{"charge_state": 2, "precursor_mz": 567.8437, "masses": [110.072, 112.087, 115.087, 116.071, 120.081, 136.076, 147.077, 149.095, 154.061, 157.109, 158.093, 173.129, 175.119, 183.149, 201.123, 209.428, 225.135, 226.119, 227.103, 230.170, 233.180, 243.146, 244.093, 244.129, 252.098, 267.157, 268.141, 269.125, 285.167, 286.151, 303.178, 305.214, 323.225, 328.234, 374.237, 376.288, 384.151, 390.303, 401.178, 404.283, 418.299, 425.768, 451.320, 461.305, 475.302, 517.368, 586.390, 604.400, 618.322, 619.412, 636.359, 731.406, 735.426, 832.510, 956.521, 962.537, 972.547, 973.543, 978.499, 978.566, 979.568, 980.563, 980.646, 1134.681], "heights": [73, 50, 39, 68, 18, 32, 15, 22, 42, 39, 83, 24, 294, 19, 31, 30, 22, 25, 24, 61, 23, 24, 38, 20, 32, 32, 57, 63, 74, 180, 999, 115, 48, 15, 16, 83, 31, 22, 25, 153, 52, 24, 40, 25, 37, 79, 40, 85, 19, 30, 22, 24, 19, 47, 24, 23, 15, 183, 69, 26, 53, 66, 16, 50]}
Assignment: (tmtpro)-VLSIDQR [good, 90%]
Mods: a TMTpro tag on the N-terminus | Theoretical neutral mass: 1133.6729 Da | Precursor error: -0.1 ppm | Backbone bonds with an ion: 5 of 6 | From protein: Protein archease (ZBTB8OS, Q8IWT0) | Residues: 113-119 | Protein's organism: Homo sapiens | Observed mass: 1133.673 Da | Order not fixed by the main ion series: I4-D5
Fragment matches:
- R-NH3 immonium, 112.087
- y1-H2O+, 157.109
- y1-NH3+, 158.093
- internal LS-CO, 173.129
- y1+, 175.119
- internal LS, 201.123
- internal DQ, 244.093
- y2-H2O+, 285.167
- y2-NH3+, 286.151
- y2+, 303.178
- intact tag, 305.214
- a1+, 376.288
- y3-NH3+, 401.178
- b1+, 404.283
- b2+, 517.368
- b3-H2O+, 586.390
- b3+, 604.400
- y5+, 618.322
- y6+, 731.406
- b5+, 832.510
- p+, 1134.681

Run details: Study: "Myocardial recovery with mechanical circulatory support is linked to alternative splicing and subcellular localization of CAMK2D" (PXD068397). The origin of the sample is Homo sapiens. Proteolysis was carried out with trypsin. Acquisition was done on Q Exactive HF-X. Multiply charged fragments may be listed at their singly charged m/z, since the data were charge-deconvoluted.